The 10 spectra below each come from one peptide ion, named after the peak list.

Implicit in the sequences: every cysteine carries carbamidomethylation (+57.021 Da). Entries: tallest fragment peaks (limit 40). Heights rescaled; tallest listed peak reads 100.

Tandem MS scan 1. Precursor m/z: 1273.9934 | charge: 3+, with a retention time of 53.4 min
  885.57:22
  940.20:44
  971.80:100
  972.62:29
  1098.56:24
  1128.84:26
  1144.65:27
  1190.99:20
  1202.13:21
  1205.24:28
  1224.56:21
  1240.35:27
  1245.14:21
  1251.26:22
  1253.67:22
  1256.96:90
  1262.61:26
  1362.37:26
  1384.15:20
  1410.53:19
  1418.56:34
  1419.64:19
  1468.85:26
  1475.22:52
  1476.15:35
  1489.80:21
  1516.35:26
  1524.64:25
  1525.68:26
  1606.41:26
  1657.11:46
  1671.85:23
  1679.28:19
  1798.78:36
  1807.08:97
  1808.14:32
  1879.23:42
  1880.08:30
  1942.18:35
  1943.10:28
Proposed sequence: AHGNETYVLLNNTSHNIPLGWFNVKDLNVQNLGK
Confidence: high
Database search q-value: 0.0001
Fragment annotation: y8 (885.57), b17^2+ (940.20), y17^2+ (971.80), b10 (1098.56), y10 (1128.84), b22^2+ (1240.35), y25^2+ (1418.56), y26^2+ (1475.22), y27^2+ (1524.64), b17 (1879.23), b17 isotope (1880.08), y17 (1942.18), y17 isotope (1943.10)

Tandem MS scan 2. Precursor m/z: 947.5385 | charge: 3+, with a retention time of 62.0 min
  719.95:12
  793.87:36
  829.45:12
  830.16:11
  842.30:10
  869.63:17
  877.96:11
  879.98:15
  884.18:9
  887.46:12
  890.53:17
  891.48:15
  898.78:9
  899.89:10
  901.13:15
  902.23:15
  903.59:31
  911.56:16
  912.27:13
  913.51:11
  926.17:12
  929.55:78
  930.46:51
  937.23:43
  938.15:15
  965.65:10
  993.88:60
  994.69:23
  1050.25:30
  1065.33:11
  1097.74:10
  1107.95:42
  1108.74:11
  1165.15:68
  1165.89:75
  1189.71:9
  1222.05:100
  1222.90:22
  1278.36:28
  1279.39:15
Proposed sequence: TAIIIDDIIDTAGTITLAAQALKDKGAK
Confidence: high
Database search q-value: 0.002; From protein: Ribose-phosphate pyrophosphokinase (prs, P65236)
Fragment annotation: y16^2+ (793.87), y17^2+ (829.45), y18^2+ (879.98), y19^2+ (937.23), y20^2+ (993.88), y21^2+ (1050.25), y22^2+ (1107.95), y23^2+ (1165.15), y24^2+ (1222.05), y25^2+ (1278.36)

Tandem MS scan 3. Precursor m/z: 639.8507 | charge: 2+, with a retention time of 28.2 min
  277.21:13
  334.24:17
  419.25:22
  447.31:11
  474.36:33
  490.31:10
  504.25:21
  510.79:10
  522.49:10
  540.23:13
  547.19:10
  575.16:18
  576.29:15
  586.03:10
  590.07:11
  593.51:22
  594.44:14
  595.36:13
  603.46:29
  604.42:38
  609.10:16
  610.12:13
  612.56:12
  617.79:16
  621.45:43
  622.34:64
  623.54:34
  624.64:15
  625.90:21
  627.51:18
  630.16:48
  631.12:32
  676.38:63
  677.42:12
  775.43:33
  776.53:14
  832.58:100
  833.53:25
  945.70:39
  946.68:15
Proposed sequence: YGIIGVTTPETK
Confidence: very high
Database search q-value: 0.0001
Fragment annotation: b3 (334.24), a4 (419.25), b4 (447.31), y4 (474.36), b5 (504.25), y5 (575.16), b6 (603.46), y6 (676.38), y6 isotope (677.42), y7 (775.43), y7 isotope (776.53), y8 (832.58), y8 isotope (833.53), y9 (945.70), y9 isotope (946.68)

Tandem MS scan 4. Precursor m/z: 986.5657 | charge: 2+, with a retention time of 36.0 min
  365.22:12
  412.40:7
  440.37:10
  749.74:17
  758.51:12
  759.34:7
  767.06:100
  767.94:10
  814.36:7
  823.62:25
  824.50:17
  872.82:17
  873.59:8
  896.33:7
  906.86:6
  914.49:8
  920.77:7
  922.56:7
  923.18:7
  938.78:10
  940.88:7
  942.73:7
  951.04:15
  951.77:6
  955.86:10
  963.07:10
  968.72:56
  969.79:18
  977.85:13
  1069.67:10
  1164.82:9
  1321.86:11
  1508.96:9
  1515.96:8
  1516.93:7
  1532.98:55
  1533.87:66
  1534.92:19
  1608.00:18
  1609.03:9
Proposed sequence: GAVVLPNGTGKSQSVLVFAK
Confidence: high
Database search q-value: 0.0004; From protein: Large ribosomal subunit protein uL1 (rplA, P66091)
Fragment annotation: y3 (365.22), a5 (412.40), b5 (440.37), y15^2+ (767.06), y16^2+ (823.62), y18^2+ (922.56), parent-H2O^2+ (977.85), y13 (1321.86), b16 (1508.96), y15-NH3 (1515.96), y15-NH3 isotope (1516.93), y15 (1532.98), b17 (1608.00), b17 isotope (1609.03)

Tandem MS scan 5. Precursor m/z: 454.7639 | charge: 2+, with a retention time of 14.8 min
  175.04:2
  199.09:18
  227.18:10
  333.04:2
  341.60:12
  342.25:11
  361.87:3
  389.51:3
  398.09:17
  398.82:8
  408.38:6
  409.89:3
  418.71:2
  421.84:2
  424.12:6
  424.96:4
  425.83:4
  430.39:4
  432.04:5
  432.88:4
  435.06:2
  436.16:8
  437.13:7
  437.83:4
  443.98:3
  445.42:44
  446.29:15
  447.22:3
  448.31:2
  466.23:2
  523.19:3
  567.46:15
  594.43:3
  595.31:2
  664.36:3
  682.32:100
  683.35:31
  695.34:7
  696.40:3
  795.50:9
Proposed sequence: IIDTYKR
Confidence: very high
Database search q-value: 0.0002
Fragment annotation: y1 (175.04), a2 (199.09), b2 (227.18), y5^2+ (341.60), b3 (342.25), y6^2+ (398.09), parent-H2O^2+ (445.42), y3 (466.23), y4 (567.46), y5-H2O (664.36), y5 (682.32), y5 isotope (683.35), y6 (795.50)

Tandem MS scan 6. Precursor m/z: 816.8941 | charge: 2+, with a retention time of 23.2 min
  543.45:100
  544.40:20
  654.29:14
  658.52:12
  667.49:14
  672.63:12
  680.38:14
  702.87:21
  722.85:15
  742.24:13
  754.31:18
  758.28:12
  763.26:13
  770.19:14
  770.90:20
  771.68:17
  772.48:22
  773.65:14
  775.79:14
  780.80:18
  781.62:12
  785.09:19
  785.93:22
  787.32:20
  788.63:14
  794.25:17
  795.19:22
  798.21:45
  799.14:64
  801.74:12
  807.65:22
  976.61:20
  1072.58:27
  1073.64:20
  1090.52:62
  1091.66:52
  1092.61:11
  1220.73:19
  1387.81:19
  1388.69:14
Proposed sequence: GIELEDGM(ox)TQPAEVK
Confidence: very high
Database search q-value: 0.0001
Fragment annotation: y5 (543.45), y5 isotope (544.40), y12^2+ (667.49), y7 (772.48), y7 isotope (773.65), y14^2+ (788.63), y9 (976.61), b10-H2O (1072.58), b10-H2O isotope (1073.64), b10 (1090.52), y10 (1091.66), y10 isotope (1092.61), y11 (1220.73), b13 (1387.81), b13 isotope (1388.69)

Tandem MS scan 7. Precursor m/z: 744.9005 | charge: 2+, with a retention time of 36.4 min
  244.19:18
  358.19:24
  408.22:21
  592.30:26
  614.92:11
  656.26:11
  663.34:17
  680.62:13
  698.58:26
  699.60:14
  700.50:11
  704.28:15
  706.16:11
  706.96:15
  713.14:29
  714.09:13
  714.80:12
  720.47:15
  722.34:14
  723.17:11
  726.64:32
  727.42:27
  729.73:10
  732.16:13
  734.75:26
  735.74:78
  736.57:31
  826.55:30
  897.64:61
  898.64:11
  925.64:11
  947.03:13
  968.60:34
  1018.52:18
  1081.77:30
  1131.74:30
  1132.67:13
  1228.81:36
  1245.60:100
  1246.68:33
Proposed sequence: M(ox)LM(ox)LAAQNILNPK
Confidence: very high
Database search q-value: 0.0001
Fragment annotation: y2 (244.19), y3 (358.19), b3 (408.22), b5 (592.30), y11^2+ (614.92), b6 (663.34), y6 (698.58), y6 isotope (699.60), parent-H2O^2+ (735.74), y7 (826.55), y8 (897.64), y8 isotope (898.64), y9 (968.60), b9 (1018.52), y10 (1081.77), b10 (1131.74), b10 isotope (1132.67), y11 (1228.81), b11 (1245.60), b11 isotope (1246.68)

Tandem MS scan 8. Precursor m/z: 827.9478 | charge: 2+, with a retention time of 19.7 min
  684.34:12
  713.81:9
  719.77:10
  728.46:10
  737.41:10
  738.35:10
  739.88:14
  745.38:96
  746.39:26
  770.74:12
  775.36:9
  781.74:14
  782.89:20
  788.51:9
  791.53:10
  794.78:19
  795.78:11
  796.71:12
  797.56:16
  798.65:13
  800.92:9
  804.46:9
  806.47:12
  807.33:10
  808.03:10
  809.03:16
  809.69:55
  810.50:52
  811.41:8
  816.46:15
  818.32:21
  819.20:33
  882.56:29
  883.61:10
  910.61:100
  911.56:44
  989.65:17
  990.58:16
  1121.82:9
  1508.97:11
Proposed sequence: ARAAAENIIPNSTGAAK
Confidence: high
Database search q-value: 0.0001
Fragment annotation: b7 (684.34), y8-NH3 (728.46), y8 (745.38), y8 isotope (746.39), b8 (797.56), parent-H2O^2+ (819.20), b9 (910.61), b9 isotope (911.56), b10-H2O (989.65), b11 (1121.82), b16 (1508.97)

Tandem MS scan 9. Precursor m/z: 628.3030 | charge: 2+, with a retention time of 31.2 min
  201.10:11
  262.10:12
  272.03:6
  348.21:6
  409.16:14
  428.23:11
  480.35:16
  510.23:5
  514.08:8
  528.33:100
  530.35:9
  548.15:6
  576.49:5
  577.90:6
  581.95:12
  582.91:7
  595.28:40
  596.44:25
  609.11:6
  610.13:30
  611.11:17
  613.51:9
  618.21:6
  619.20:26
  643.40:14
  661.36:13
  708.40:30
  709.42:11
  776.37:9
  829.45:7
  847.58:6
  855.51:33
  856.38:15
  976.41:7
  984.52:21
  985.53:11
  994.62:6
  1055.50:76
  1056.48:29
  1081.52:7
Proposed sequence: TVAEM(ox)IDAFSR
Confidence: very high
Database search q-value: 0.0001; From protein: 1,4-dihydroxy-2-naphthoyl-CoA synthase (menB, Q99V48)
Fragment annotation: b2 (201.10), y2 (262.10), y3 (409.16), y7^2+ (428.23), y4 (480.35), y9^2+ (528.33), b5-H2O (530.35), b5 (548.15), y10^2+ (577.90), y5 (595.28), parent-H2O^2+ (619.20), b6-H2O (643.40), b6 (661.36), y6 (708.40), y6 isotope (709.42), b7 (776.37), b8-H2O (829.45), b8 (847.58), y7 (855.51), y7 isotope (856.38), b9-H2O (976.41), y8 (984.52), y8 isotope (985.53), b9 (994.62), y9 (1055.50), y9 isotope (1056.48), b10 (1081.52)

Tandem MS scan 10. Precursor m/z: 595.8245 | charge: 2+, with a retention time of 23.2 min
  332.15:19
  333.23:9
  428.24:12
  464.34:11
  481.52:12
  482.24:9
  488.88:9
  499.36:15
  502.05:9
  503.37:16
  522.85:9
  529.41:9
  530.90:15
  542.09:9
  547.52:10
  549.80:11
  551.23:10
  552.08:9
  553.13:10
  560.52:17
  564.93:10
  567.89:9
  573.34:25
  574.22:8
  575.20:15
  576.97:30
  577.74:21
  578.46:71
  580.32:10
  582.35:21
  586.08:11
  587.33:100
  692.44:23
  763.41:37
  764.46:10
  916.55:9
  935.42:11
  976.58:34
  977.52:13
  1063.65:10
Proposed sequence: TINVAVEPGYK
Confidence: high
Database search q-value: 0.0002
Fragment annotation: b4 (428.24), y4 (464.34), b5-NH3 (482.24), y9^2+ (488.88), b5 (499.36), b6-H2O (580.32), y6 (692.44), y7 (763.41), y7 isotope (764.46), y9 (976.58), y9 isotope (977.52)

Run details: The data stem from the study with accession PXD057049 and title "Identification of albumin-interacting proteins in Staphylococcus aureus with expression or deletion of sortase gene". Taxon: Staphylococcus aureus. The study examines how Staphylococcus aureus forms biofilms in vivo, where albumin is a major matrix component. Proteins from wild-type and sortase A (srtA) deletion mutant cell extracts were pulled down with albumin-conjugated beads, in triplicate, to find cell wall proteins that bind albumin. The sample: genotype: wild type; treatment: albumin bait; extract: albumin pull-down. Digestion of the proteins employed trypsin. The mass spectrometer used was LTQ Orbitrap Elite, with CID as the fragmentation method. Fragment masses are of low resolution, good to about 0.5 m/z.